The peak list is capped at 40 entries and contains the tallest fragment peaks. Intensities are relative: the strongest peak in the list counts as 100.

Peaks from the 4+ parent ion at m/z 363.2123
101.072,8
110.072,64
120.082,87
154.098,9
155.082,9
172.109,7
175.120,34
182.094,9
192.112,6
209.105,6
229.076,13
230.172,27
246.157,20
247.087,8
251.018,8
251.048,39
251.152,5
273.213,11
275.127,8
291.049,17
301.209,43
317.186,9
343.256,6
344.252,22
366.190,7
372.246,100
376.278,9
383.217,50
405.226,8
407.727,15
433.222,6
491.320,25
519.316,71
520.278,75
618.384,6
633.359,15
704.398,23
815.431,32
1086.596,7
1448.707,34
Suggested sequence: [TMT6plex]-AAFVQALHHAR
Confidence: 0.99
Theoretical neutral mass: 1448.8204 Da
Precursor mass error: -0.2 ppm
Bond coverage: 10 of 10
Neutral mass: 1448.820 Da
Stretches of unproven order: none
Fragment annotation:
imm(Q): 101.072
imm(H): 110.072
imm(F): 120.082
y1: 175.120
y3 2+: 192.112
int HA: 209.105
intact tag: 230.172
y2: 246.157
int LH: 251.152
a1: 273.213
int HH: 275.127
b1: 301.209
y5 2+: 317.186
a2: 344.252
y3-NH3: 366.190
b2: 372.246
y3: 383.217
a3: 491.320
b3: 519.316
y4: 520.278
b4: 618.384
y5: 633.359
y6: 704.398
y7-NH3: 815.431

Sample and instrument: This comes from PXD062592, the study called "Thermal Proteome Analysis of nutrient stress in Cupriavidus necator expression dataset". organism=Cupriavidus necator H16. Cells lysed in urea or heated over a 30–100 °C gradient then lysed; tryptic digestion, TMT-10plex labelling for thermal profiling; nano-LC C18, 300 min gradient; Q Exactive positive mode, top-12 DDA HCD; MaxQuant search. Sample details: strain: H16; material: cells. Protease: trypsin. Mass spectrometer: Q Exactive. Processing: isotope clusters collapsed and converted to charge 1; other peaks left as measured.